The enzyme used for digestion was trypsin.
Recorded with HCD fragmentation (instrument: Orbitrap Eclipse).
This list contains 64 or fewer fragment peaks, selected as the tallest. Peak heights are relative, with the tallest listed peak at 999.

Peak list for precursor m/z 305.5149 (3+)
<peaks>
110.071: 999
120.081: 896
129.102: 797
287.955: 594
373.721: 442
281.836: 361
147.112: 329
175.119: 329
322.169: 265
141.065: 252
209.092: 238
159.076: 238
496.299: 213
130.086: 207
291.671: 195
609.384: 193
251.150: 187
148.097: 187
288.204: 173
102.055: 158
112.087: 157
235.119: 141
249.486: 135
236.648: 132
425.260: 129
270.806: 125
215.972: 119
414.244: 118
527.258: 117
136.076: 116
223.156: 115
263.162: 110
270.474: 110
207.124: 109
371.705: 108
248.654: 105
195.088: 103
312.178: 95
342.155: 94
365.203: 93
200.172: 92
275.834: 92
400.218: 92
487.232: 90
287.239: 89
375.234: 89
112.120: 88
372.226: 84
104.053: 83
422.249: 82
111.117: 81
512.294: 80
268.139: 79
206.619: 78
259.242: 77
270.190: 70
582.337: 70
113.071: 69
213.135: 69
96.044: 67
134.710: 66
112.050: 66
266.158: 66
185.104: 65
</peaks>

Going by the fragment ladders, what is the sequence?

The precursor ion (m/z 305.5149, charge 3+) has a neutral mass of 913.523 Da.

Here is the y series, read from the C-terminus and starting from water plus a proton (19.018):
y1 175.119: +156.101 = R
y2 288.204: +113.085 = L/I
y3 425.260: +137.056 = H
y4 496.299: +71.039 = A
y5 609.384: +113.085 = L/I
Gap from the last y ion to MH+: 305.15 = residues not identified by this step

So far the sequence reads [gap 305.15]LAHLR, with masses in place of the unread parts. Any L could be I.

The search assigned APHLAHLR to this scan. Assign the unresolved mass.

305.15 Da is APH, whose residues add up to 305.149.
Calculated mass 913.525 Da; observed 913.523 Da.

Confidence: 99%
Fragment ions:
- 110.071: immonium H
- 112.087: immonium R-NH3
- 175.119: y_1
- 213.135: y_3++
- 248.654: y_4++
- 249.486: y_6+++
- 270.190: y_2-H2O
- 281.836: y_7+++
- 288.204: y_2
- 373.721: y_6++
- 422.249: y_7++
- 425.260: y_3
- 496.299: y_4
- 609.384: y_5